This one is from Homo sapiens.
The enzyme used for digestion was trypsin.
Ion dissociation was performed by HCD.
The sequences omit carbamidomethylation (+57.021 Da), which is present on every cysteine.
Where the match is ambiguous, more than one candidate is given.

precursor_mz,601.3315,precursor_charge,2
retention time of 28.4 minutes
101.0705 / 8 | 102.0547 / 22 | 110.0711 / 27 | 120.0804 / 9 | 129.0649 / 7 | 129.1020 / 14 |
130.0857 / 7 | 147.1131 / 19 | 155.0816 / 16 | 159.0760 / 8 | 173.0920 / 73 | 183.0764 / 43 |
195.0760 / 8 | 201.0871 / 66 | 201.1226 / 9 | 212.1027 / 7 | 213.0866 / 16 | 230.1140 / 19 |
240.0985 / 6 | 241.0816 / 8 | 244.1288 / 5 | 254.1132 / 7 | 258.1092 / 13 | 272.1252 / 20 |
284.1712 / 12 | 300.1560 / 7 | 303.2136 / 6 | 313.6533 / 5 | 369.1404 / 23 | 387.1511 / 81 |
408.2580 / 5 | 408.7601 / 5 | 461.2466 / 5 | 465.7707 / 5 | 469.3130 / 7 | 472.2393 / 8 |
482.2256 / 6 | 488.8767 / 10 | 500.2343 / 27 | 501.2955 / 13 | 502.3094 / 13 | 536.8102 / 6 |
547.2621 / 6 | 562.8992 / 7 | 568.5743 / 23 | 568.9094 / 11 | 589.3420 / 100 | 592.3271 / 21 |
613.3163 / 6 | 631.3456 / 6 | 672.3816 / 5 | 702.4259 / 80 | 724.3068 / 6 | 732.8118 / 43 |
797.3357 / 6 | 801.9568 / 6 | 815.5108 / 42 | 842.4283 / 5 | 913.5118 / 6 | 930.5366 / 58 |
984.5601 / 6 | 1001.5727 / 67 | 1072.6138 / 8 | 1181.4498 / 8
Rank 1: [Acetyl]-SAADLISQARK
Est. probability: 0.99
Other possibilities: -
Modifications: acetylation on the N-terminus
Theoretical neutral mass: 1200.6463 Da
Precursor error: +1.8 ppm
Protein: Dihydropyrimidinase-related protein 3 (DPYSL3, Q14195)
Protein positions: 259-269
Measured neutral mass: 1200.648 Da
Ion assignments: immonium Q = 101.0705, a1 = 102.0547, y1-18 = 129.1020, y1-17 = 130.0857, y1 = 147.1131, a2 = 173.0920, b2-18 = 183.0764, b2 = 201.0871, internal IS = 201.1226, a3 = 244.1288, b3-18 = 254.1132, internal AAD = 258.1092, b3 = 272.1252, internal ADL = 300.1560, y2 = 303.2136, b4-18 = 369.1404, b4 = 387.1511, y7(2+) = 408.2580, y7(2+) 13C = 408.7601, y8(2+) = 465.7707, a5 = 472.2393, b5-18 = 482.2256, b5 = 500.2343, y9(2+) = 501.2955, y4 = 502.3094, y10(2+) = 536.8102, y5 = 589.3420, prec-18(2+) = 592.3271, b6 = 613.3163, y6 = 702.4259, y7 = 815.5108, y8-17 = 913.5118, y8 = 930.5366, y9 = 1001.5727, y10 = 1072.6138